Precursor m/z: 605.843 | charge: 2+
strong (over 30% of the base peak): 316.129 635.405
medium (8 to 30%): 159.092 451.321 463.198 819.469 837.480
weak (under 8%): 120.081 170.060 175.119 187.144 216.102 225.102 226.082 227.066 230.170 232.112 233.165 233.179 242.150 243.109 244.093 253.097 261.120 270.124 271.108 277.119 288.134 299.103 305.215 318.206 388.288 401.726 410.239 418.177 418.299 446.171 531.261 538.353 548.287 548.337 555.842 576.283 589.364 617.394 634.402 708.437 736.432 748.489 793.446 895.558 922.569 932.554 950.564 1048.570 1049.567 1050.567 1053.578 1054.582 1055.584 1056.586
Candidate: WEFIPSK[+304.2071], near certain, 99%
Elemental formula: C53[13C]7H88N10[15N]2O14 | Calculated mass: 1209.6718 Da | Intensity explained: 63% | Cleavages seen: 5 of 6 | Organism: Mus musculus | Observed mass: 1209.671 Da
Peak labels: 120.081 is imm(F); 159.092 is imm(W); 277.119 is int(EF); 288.134 is a2; 305.215 is whole tag; 316.129 is b2; 451.321 is y1; 463.198 is b3; 538.353 is y2; 548.287 is a4; 576.283 is b4; 617.394 is y3-H2O; 635.405 is y3; 748.489 is y4; 895.558 is y5

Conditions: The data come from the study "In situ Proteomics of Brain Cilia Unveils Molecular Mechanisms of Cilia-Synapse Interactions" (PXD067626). The sample originates from Mus musculus. Proteins were digested with trypsin. Ion dissociation was performed by HCD.